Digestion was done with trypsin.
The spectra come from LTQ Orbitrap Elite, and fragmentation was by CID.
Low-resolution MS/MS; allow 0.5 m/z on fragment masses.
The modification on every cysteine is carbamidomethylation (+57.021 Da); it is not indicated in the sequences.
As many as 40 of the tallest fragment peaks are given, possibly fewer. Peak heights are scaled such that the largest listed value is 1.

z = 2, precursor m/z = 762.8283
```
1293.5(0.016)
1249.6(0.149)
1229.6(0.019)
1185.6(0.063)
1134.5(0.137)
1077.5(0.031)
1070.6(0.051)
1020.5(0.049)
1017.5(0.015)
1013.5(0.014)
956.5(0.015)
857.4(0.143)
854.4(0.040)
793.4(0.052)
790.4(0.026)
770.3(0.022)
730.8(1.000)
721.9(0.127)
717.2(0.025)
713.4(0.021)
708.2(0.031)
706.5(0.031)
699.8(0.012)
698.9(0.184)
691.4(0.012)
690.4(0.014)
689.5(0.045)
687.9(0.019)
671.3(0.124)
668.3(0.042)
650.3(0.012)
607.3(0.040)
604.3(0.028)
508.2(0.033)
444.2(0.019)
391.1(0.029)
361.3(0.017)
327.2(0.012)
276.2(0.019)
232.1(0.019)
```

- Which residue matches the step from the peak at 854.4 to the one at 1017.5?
  The distance between the peaks is 163.1, which fits the residue mass of tyrosine (Y), 163.1.

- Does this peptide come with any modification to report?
  Yes, the peptide has oxidation on M1 and oxidation on M10.

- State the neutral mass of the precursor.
  The expression (m/z − 1.00728) × 2 evaluates to 1523.642 Da.

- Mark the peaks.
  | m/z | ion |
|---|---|
| 361.3 | y3 |
| 508.2 | y4 |
| 671.3 | y5 |
| 770.3 | y6 |
| 857.4 | y7 |
| 1020.5 | y8 |
| 1077.5 | y9 |
| 1134.5 | y10 |
| 1249.6 | y11 |
| 689.5 | y12^2+ |
| 391.1 | b3 |
| 668.3 | b6 |
| 854.4 | b8 |
| 1017.5 | b9 |
| 1293.5 | b11 |
| 650.3 | b6-H2O |

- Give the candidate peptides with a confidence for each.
  M[+15.9949]KDGGYSVYM[+15.9949]EGR (very strong, 99%)

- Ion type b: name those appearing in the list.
  b3, b6, b8, b9 and b11.